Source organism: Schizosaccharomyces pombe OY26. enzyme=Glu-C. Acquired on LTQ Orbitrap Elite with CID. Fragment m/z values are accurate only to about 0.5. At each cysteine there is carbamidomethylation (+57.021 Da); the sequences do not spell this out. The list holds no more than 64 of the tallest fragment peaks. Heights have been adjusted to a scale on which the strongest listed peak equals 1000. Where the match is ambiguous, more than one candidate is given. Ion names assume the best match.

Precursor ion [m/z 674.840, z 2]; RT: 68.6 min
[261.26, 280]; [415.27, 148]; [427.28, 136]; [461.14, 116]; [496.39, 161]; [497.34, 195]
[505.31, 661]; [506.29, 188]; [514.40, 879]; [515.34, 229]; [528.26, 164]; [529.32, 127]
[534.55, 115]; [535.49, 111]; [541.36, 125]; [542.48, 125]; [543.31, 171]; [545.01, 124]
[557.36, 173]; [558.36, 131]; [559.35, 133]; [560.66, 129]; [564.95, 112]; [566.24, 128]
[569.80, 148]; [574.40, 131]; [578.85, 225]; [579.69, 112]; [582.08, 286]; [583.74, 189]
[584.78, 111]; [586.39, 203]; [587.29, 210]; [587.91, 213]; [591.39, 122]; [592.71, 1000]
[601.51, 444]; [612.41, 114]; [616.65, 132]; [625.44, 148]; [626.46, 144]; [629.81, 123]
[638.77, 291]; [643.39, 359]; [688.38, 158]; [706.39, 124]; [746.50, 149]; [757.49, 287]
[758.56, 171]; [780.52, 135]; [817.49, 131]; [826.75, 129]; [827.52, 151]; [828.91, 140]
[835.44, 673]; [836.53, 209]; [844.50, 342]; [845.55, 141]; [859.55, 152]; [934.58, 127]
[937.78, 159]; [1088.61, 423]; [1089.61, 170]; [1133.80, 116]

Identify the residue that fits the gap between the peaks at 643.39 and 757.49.
Between the peaks lies a gap of 114.10, matching asparagine (N), for which the residue mass is 114.04.

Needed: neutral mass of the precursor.
1347.665 Da, found by subtracting 1.00728 from the m/z and multiplying the difference by 2.

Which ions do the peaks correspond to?
261.26 -> y2; 505.31 -> y4; 706.39 -> y6; 835.44 -> y7; 934.58 -> y8; 415.27 -> b4; 514.40 -> b5; 643.39 -> b6; 757.49 -> b7; 844.50 -> b8; 1088.61 -> b10; 601.51 -> b11++; 574.40 -> y5-H2O; 688.38 -> y6-H2O; 817.49 -> y7-H2O; 496.39 -> b5-H2O; 497.34 -> b5-NH3; 625.44 -> b6-H2O; 506.29 -> y4 isotope; 515.34 -> b5 isotope; 758.56 -> b7 isotope; 836.53 -> y7 isotope; 845.55 -> b8 isotope; 1089.61 -> b10 isotope

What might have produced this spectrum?
SKQAVENSPFLE
Reliability: 0.99

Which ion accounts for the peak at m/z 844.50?
Peak m/z 844.50 -> b8: the first 8 residues (SKQAVENS), charge 1+.